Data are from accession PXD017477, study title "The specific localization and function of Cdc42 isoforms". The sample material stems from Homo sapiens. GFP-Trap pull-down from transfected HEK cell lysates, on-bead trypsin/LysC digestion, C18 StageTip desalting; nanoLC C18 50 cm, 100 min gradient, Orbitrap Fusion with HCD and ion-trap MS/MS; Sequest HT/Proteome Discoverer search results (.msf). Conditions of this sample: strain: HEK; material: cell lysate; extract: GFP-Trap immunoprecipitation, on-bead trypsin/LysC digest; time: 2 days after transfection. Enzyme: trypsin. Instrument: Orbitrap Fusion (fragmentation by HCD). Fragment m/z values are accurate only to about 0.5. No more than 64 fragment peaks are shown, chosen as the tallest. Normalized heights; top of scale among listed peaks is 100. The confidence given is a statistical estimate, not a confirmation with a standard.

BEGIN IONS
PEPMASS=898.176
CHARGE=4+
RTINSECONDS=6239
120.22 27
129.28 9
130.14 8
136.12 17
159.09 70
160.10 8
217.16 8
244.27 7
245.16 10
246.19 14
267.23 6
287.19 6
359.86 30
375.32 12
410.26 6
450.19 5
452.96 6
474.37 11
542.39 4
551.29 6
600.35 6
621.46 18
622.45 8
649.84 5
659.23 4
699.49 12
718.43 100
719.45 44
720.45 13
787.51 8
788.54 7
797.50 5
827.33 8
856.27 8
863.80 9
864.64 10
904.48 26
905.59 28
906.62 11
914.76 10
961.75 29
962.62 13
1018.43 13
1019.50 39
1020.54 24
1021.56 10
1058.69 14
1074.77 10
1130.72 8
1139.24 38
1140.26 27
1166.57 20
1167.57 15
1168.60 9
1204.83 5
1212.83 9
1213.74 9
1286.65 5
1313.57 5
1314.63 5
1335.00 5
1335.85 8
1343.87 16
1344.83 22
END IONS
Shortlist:
#1 WFEHVQETKPTIMVTYNGDFFDWPFVEAR	0.99
Mods: none; Theoretical neutral mass: 3588.6813 Da; Explained intensity: 63%; Backbone bonds with an ion: 14 of 28; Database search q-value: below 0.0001; Species: Homo sapiens; Order taken from the database: W1-H4, E7-V14, Y16-D19, A28-R29
Marked peaks: 120.22 [Imm-F], 136.12 [Imm-Y], 159.09 [Imm-W], 246.19 [y2], 359.86 [y6++], 375.32 [y3], 452.96 [y7++], 474.37 [y4], 600.35 [b4], 621.46 [y5], 622.45 [y5 iso1], 699.49 [b5], 718.43 [y6], 719.45 [y6 iso1], 827.33 [b6], 863.80 [b14++], 904.48 [y7], 905.59 [b15-H2O++], 914.76 [b15++], 1019.50 [y8], 1020.54 [y8 iso1], 1139.24 [b19++], 1166.57 [y9], 1212.83 [b20++], 1313.57 [y10], 1314.63 [y10 iso1], 1343.87 [b22++]